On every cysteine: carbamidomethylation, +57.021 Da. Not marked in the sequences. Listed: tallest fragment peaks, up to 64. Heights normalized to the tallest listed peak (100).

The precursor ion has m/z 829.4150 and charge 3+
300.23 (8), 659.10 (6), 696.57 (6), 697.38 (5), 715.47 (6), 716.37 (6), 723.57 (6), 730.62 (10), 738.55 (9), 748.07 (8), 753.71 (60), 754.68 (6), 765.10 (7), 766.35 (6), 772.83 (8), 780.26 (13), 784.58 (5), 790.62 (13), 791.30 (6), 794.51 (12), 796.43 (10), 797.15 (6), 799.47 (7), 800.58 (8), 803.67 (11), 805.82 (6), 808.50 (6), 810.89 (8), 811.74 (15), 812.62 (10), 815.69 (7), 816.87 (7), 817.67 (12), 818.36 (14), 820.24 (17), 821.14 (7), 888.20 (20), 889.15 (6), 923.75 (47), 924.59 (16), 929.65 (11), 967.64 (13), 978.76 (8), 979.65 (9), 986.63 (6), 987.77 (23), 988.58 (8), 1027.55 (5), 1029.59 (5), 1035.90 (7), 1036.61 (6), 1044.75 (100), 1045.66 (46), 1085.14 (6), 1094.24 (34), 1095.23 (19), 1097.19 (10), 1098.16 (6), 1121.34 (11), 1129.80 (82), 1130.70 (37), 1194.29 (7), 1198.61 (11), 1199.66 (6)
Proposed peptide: VEAVNQADAIIHDTESKLEEFK
Match probability: 0.99
Mods: none; Calculated monoisotopic mass: 2485.2336 Da; Precursor error: -4.2 ppm; Bond coverage: 9 of 21; Observed mass: 2485.223 Da
Peaks accounted for: y18(2+) (1044.75), y20(2+) (1129.80), y20(3+) (753.71), y16(2+) (923.75), y19(2+) (1094.24), y17(2+) (987.77), y15(2+) (888.20), b14-H2O(2+) (730.62), y21(3+) (796.43), b20(2+) (1097.19), y12(2+) (738.55), b3 (300.23), y21(2+) (1194.29)

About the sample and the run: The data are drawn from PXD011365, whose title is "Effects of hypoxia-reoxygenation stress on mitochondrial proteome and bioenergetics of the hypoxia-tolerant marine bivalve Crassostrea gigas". The sample derives from Magallana gigas. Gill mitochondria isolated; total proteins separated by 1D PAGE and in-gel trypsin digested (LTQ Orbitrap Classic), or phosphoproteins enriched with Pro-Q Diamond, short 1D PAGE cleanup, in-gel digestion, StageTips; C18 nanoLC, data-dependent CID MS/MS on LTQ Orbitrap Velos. Sample details: material: gill mitochondria; extract: phosphoprotein-enriched mitochondrial proteins. Enzymatic digestion was performed using trypsin. MS2 fragmentation method: CID. The fragment scans are low resolution (about ±0.5 m/z).